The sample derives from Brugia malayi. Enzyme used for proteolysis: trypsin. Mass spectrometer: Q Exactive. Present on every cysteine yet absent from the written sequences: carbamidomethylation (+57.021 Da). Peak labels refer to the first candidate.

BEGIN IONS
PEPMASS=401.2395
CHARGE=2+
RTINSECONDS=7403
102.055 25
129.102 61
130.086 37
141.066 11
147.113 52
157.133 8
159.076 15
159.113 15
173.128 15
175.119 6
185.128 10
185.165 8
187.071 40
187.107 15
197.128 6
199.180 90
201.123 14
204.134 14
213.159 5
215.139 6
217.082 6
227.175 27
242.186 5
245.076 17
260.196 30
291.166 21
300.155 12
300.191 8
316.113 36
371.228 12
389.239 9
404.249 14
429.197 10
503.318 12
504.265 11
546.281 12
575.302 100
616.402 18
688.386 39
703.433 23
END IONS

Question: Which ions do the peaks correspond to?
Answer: {"y1 +K": 147.113, "y2 +L": 260.196, "y3 +E": 389.239, "y4 +D": 504.265, "y5 +A": 575.302, "y6 +L": 688.386, "b2 +LL": 227.175, "y1-H2O": 129.102, "y1-NH3": 130.086, "y2-H2O": 242.186, "y3-H2O": 371.228, "a2": 199.180, "internal-LA-CO": 157.133, "internal-AD-CO": 159.076, "internal-LA": 185.128, "internal-AD": 187.071, "internal-DE-CO": 217.082, "internal-DE": 245.076, "internal-LAD": 300.155, "internal-ADE": 316.113, "internal-LADE": 429.197, "immonium E": 102.055}

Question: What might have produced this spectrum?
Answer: LLADELK
Est. probability: 99%
Not ruled out: n/a